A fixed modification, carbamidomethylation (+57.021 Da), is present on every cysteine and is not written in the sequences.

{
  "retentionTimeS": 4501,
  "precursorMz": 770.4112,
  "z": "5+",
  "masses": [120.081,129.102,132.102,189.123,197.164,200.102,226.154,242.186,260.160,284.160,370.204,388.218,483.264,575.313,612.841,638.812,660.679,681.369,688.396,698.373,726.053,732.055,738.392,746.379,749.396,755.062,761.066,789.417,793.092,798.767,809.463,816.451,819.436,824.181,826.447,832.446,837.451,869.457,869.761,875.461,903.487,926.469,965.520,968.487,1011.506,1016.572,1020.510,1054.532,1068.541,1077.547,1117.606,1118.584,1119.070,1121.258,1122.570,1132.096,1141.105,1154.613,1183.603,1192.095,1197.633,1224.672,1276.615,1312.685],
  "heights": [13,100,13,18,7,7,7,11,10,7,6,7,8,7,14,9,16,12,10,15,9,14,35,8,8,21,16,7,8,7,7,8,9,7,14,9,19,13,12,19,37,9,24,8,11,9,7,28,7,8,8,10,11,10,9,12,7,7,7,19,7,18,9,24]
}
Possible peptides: {"KIPKPGPRSGRFSCEPAGGLTSLTEPPKGPGFGVQAGL": "90%"}
Modified residues: only the fixed ones; Precursor mass error: -0.2 ppm; Intensity explained: 33%; Protein match: NADH dehydrogenase [ubiquinone] flavoprotein 2, mitochondrial (NDUFV2, P19404); Protein positions: 212-249; Protein's organism: Homo sapiens
Fragment annotation: 120.081 is Imm-F, 132.102 is y1+, 189.123 is y2+, 242.186 is b2+, 260.160 is y3+, 388.218 is y4+, 612.841 is y13++, 660.679 is b19+++, 698.373 is b20+++, 732.055 is b21+++, 761.066 is b22+++, 798.767 is b23+++, 819.436 is y17-NH3++, 832.446 is b24+++, 869.457 is y18-H2O++, 875.461 is b25+++, 1121.258 is b33+++, 1132.096 is b22-H2O++, 1141.105 is b22++, 1197.633 is b23++, 1224.672 is y13+, 1312.685 is b25++

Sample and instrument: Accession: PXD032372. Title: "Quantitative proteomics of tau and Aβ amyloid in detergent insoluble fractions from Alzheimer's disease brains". The sample comes from Homo sapiens. Sarkosyl-insoluble pellets from frontal cortex of Alzheimer's disease brains were analysed by quantitative proteomics to measure amyloid-beta and tau peptides and their modifications. All runs are from AD brains; there is no control group. Conditions of this sample: material: frontal cortex; clinical group: Alzheimer's disease. Protein cleavage by Lys-N. Tandem mass spectra were obtained on Orbitrap Eclipse by means of HCD fragmentation.